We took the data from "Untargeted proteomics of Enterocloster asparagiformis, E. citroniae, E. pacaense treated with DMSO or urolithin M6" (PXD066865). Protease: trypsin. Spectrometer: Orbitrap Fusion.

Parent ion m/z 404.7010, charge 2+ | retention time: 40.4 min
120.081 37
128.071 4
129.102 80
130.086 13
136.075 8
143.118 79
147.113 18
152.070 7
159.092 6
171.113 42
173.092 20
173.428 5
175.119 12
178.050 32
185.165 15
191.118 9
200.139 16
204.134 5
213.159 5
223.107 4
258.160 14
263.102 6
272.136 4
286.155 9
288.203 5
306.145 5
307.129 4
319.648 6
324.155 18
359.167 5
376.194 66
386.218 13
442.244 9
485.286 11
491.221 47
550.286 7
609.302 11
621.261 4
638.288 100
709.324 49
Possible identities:
  VAFDSNR (prob. 99%)
Mass error: -0.1 ppm; Explained intensity: 56%; Backbone bonds with an ion: 5 of 6; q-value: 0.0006; Neutral mass: 807.387 Da; Residues whose order the peaks leave open: S5-N6
Explained peaks: [(120.081, "immonium F"), (143.118, "a2"), (171.113, "b2"), (175.119, "y1"), (263.102, "int. FD"), (272.136, "y2-NH3"), (319.648, "y5++"), (359.167, "y3-NH3"), (376.194, "y3"), (491.221, "y4"), (621.261, "y5-NH3"), (638.288, "y5"), (709.324, "y6")]